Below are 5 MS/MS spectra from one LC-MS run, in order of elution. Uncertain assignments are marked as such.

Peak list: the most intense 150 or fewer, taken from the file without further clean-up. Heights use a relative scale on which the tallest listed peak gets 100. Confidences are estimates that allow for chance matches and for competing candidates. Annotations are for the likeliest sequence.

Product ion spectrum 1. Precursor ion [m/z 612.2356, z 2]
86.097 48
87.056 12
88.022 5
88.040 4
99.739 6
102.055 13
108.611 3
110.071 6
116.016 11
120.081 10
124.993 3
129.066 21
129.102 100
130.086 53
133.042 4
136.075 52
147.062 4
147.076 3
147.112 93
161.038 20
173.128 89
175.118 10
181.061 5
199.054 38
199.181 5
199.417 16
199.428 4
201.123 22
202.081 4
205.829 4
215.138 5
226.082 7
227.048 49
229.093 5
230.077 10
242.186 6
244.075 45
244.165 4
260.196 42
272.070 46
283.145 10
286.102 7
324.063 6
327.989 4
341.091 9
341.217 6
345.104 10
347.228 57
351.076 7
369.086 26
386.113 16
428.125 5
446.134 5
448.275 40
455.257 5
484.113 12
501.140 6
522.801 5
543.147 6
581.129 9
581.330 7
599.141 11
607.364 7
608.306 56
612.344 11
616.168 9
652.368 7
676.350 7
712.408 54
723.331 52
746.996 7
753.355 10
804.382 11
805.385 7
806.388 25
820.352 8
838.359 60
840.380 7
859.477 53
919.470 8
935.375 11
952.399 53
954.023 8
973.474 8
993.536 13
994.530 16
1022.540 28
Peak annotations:
147.112 → y1 +K
260.196 → y2 +L
347.228 → y3 +S
448.275 → y4 +T
608.306 → y5 +C(cam)
723.331 → y6 +D
838.359 → y7 +D
952.399 → y8 +N
272.070 → b2 +C(cam)Q(-nh3)
386.113 → b3 +N
501.140 → b4 +D
616.168 → b5 +D
129.102 → y1-H2O
130.086 → y1-NH3
242.186 → y2-H2O
820.352 → y7-H2O
935.375 → y8-NH3
369.086 → b3-NH3
484.113 → b4-NH3
599.141 → b5-NH3
133.042 → a1
244.075 → a2
173.128 → int(SL-CO)
201.123 → int(SL)
202.081 → int(ND-CO)
226.082 → int(Q(-nh3)N)
230.077 → int(ND)
345.104 → int(NDD)
86.097 → immonium L/I
87.056 → immonium N
88.040 → immonium D
Peptide call: C(cam)Q(-nh3)NDDC(cam)TSLK - 75%
Neutral mass: 1222.457 Da

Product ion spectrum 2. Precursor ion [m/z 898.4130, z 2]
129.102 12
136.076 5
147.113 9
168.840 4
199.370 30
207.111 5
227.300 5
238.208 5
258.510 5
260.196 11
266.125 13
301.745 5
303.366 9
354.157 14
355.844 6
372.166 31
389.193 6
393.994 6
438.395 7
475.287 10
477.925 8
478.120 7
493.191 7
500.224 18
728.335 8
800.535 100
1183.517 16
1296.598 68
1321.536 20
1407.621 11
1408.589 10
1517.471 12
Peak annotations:
147.113 → y1 +K
260.196 → y2 +L
475.287 → y4 +SQ
1183.517 → y10
1296.598 → y11 +L
372.166 → b3 +AYH
500.224 → b4 +Q
728.335 → b6 +LD
1321.536 → b11
129.102 → y1-H2O
1407.621 → y12-NH3
354.157 → b3-H2O
207.111 → a2
266.125 → int(HQ)
136.076 → immonium Y
Peptide call: AYHQLDENNVDSQLK + a sodium ion in place of a proton (+21.982 Da) (site open) - 90%
Neutral mass: 1794.811 Da

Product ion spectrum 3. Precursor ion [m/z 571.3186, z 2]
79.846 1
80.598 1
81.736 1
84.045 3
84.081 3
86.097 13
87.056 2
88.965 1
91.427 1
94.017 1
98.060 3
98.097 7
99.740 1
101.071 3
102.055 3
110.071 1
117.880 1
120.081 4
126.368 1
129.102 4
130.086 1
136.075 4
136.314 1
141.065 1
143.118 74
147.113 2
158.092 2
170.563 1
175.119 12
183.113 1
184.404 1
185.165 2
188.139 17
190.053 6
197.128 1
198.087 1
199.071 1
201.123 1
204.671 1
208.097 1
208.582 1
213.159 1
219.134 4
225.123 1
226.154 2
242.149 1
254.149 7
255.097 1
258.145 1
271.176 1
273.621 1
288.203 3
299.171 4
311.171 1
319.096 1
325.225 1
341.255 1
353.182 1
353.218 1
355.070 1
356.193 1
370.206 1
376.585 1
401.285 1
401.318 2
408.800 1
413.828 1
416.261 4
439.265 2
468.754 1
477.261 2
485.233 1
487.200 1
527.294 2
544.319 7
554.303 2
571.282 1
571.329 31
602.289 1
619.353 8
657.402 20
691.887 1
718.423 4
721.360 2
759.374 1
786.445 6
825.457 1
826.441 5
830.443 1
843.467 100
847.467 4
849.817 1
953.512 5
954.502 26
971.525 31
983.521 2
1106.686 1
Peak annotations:
175.119 → y1 +R
288.203 → y2 +L
416.261 → y3 +Q
544.319 → y4 +Q
657.402 → y5 +L
786.445 → y6 +E
843.467 → y7 +G
971.525 → y8 +Q
299.171 → b2 +(cam)-LQ
356.193 → b3 +G
485.233 → b4 +E
158.092 → y1-NH3
527.294 → y4-NH3
825.457 → y7-H2O
826.441 → y7-NH3
953.512 → y8-H2O
954.502 → y8-NH3
477.261 → y8-H2O 2+
143.118 → a1
271.176 → a2
242.149 → int(LQ)
370.206 → int(LQQ)
84.045 → immonium E-H2O
86.097 → immonium L/I
101.071 → immonium Q
102.055 → immonium E
Peptide call: (cam)-LQGELQQLR - 85%
Explained intensity: 67% | Bonds covered: 8 of 8 | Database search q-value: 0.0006 | Neutral mass: 1140.623 Da | Stretches of unproven order: none

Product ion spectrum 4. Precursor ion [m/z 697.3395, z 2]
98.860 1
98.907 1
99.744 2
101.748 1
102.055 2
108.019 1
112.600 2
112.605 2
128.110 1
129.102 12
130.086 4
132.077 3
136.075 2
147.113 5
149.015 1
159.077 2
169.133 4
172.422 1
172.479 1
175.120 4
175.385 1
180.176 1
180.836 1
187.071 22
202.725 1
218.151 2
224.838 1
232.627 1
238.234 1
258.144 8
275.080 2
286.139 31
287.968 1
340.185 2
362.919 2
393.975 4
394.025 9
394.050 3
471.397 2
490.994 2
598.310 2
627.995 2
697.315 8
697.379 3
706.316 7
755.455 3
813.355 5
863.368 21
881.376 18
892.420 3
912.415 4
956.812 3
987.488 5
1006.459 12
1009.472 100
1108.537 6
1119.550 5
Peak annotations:
147.113 → y1 +K
813.355 → y7
912.415 → y8 +V
1009.472 → y9 +P
1108.537 → y10 +V
187.071 → b2 +GE
286.139 → b3 +V
129.102 → y1-H2O
130.086 → y1-NH3
159.077 → a2
258.144 → a3
102.055 → immonium E
Peptide call: GEVVPVC(cam)VNVGDK and a sodium ion in place of a proton (+21.982 Da), position not fixed by the fragments - 90%
Neutral mass: 1392.664 Da

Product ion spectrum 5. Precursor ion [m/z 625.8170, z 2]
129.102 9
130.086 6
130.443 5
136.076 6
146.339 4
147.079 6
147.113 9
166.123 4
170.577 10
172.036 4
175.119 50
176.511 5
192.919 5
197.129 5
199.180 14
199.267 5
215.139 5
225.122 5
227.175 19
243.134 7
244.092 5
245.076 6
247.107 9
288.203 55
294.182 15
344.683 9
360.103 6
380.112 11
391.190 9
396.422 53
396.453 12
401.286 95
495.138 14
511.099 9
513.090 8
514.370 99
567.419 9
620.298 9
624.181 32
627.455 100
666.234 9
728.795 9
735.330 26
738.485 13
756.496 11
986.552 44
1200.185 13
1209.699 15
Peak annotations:
175.119 → y1 +R
288.203 → y2 +L
401.286 → y3 +I
514.370 → y4 +I
627.455 → y5 +L
756.496 → y6 +E
986.552 → y8 +DD
380.112 → b3 +IC(triox)D
495.138 → b4 +D
624.181 → b5 +E
738.485 → y6-H2O
199.180 → int(LI-CO)
215.139 → int(EL-CO)
225.122 → int(EL-H2O)
227.175 → int(LI)
243.134 → int(EL)
245.076 → int(DE)
360.103 → int(DDE)
511.099 → int(C(triox)DDE)
Peptide call: IC(triox)DDELIILR - 90%
Explained intensity: 67% | Bonds covered: 8 of 9 | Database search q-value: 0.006 | Neutral mass: 1249.619 Da | Stretches of unproven order: I1-C2

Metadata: Sample organism: Schistosoma mansoni. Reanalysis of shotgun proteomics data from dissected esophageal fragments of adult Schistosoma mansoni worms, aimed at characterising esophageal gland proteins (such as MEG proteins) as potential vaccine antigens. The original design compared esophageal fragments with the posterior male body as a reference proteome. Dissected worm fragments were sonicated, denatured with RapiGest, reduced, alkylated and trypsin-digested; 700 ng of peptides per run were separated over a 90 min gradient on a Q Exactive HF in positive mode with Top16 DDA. Recorded for this sample: material: esophageal fragment of adult worm; time: adult, 45 days after mouse infection. For digestion, trypsin was used. Analysis was carried out on Q Exactive HF.